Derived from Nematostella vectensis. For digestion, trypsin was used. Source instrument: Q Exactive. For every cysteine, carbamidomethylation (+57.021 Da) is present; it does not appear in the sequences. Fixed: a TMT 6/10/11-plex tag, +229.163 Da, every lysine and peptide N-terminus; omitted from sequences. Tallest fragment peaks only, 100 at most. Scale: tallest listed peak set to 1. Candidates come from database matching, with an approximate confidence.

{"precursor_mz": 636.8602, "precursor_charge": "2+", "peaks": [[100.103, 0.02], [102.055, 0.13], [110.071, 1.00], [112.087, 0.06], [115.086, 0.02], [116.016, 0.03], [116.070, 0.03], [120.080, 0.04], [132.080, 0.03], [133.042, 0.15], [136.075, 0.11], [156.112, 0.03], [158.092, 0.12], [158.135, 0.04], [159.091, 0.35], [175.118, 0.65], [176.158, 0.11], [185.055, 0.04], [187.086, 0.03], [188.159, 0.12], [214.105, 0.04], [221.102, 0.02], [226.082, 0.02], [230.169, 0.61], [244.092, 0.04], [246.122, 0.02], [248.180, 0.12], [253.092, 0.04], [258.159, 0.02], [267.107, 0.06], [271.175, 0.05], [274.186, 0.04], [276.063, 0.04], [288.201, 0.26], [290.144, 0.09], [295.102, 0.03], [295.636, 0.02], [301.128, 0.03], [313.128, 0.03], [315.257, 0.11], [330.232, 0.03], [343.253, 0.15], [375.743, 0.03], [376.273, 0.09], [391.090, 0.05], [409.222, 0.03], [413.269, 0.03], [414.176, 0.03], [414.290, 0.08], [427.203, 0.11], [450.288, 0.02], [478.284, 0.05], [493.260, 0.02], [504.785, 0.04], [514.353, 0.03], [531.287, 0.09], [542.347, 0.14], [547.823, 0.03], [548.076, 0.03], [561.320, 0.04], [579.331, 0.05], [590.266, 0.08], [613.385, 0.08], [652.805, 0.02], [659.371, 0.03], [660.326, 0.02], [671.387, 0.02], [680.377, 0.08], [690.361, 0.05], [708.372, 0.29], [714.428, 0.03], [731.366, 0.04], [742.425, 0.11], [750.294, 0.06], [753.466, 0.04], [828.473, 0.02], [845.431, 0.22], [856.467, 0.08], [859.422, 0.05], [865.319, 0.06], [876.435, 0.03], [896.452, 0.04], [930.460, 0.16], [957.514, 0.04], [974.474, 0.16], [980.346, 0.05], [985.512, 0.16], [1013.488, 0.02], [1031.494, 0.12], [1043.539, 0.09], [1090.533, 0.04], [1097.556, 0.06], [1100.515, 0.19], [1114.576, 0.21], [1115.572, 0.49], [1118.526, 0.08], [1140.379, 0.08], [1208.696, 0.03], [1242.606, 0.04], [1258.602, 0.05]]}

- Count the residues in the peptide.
  Residue count: 9.

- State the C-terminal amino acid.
  Arginine, symbol R.

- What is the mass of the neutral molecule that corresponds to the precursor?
  1271.706 Da, calculated as (m/z − 1.00728) × 2.

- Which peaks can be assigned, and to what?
  imm(E): 102.06
imm(R-17): 112.09
y1-17: 158.09
y1: 175.12
intact tag: 230.17
y2-17: 271.18
y2: 288.20
a1: 315.26
b1: 343.25
b2: 414.29
a3: 514.35
y4: 531.29
b3: 542.35
b4: 613.39
y5: 660.33
a5: 714.43
y6: 731.37
b5: 742.43
a6: 828.47
b6: 856.47
y7: 859.42
y8: 930.46
a7: 957.51
b7: 985.51

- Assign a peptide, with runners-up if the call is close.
  - LAQAENELR, 0.99

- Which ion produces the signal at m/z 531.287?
  The signal at m/z 531.287 is annotated y4: the last 4 residues (NELR), charge 1+.